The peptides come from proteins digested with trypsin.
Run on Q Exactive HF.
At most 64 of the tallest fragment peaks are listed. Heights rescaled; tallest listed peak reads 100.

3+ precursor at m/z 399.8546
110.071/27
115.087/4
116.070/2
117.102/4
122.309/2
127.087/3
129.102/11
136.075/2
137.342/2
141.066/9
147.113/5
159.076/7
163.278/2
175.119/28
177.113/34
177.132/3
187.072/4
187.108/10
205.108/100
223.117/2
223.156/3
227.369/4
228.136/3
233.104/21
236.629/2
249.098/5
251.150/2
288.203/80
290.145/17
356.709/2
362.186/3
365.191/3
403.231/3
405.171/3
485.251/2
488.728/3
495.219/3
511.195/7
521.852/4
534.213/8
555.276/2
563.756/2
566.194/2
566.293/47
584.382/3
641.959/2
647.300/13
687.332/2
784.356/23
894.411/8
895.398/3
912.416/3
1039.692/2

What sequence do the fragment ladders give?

The precursor at m/z 399.8546, charge 3+, has a neutral mass of 1196.542 Da.

Start at 19.018 (water plus a proton) and follow the y series from the C-terminus:
y1 175.119: +156.101 = R
y2 290.145: +115.026 = D
y3 405.171: +115.026 = D
y4 534.213: +129.042 = E
y5 647.300: +113.087 = L/I
y6 784.356: +137.056 = H
y7 912.416: +128.060 = Q
Difference between MH+ and the last y ion: 285.13 = tentatively E + R, or V + W, order unknown

Reading, N- to C-terminus: [285.13 Da]QHLEDDR (unresolved stretches are given as masses). Read L as L or I.

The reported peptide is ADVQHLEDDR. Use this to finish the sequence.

ADV weighs 285.132, for the gap of 285.13.
Its calculated mass is 1196.542 Da, and the precursor gives 1196.542.

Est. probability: 99%
Peak labels: y1 175.119; H immonium 110.071; y6 784.356; y2 290.145; y5 647.300; y7-H2O 894.411; y4 534.213; a2 159.076; b2 187.072; internal HLED 495.219; internal VQH 365.191; y7 912.416; y7-NH3 895.398; y3 405.171; y9++ 563.756